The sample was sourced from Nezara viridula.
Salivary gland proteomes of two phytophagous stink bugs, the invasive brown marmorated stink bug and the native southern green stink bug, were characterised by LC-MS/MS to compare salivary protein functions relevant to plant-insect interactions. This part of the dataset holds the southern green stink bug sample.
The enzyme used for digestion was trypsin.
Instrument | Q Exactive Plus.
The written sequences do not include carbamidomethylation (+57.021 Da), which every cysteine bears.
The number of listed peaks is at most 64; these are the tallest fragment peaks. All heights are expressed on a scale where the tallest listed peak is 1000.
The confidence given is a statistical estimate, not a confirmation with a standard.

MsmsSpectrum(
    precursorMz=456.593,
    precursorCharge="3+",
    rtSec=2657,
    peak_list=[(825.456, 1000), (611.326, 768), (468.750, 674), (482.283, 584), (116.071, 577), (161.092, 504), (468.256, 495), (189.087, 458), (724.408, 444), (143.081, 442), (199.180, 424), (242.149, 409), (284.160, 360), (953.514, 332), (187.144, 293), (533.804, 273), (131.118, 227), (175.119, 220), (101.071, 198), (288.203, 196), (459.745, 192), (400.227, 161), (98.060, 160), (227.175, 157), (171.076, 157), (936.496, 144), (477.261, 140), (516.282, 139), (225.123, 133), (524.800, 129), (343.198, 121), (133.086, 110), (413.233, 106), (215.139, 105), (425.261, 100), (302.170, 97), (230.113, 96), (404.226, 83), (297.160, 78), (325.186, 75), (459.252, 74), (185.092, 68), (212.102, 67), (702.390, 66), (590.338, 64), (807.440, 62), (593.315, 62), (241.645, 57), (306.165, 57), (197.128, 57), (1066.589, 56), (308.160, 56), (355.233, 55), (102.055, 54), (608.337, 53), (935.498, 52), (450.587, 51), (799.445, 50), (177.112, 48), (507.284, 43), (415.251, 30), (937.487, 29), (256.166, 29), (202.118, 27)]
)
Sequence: STILQTLEGHLR
Confidence: 99%
Close rivals: -
Elemental formula: C59H102N18O19
Source protein: Band 7 domain-containing protein (NEZAVI_LOCUS4384, A0A9P0H4I2)
Taxon: Nezara viridula
Marked peaks: 101.071: imm(Q) | 102.055: imm(E) | 161.092: a2 | 171.076: b2-H2O | 175.119: y1 | 187.144: TI-CO internal | 189.087: b2 | 197.128: TI-H2O internal | 199.180: IL-CO internal | 202.118: QT-CO internal | 212.102: QT-H2O internal | 215.139: TI internal | 227.175: IL internal | 230.113: QT internal | 241.645: y4²⁺ | 242.149: LQ internal | 284.160: b3-H2O | 288.203: y2 | 297.160: y5-H2O²⁺ | 302.170: b3 | 306.165: y5²⁺ | 325.186: LQT-H2O internal | 343.198: LQT internal | 355.233: ILQ internal | 404.226: y7-H2O²⁺ | 413.233: y7²⁺ | 415.251: b4 | 425.261: y3 | 450.587: precursor-H2O³⁺ | 468.256: y8-H2O²⁺ | 468.750: y8-NH3²⁺ | 477.261: y8²⁺ | 482.283: y4 | 524.800: y9-H2O²⁺ | 533.804: y9²⁺ | 593.315: y5-H2O | 611.326: y5 | 724.408: y6 | 807.440: y7-H2O | 825.456: y7 | 935.498: y8-H2O | 936.496: y8-NH3 | 953.514: y8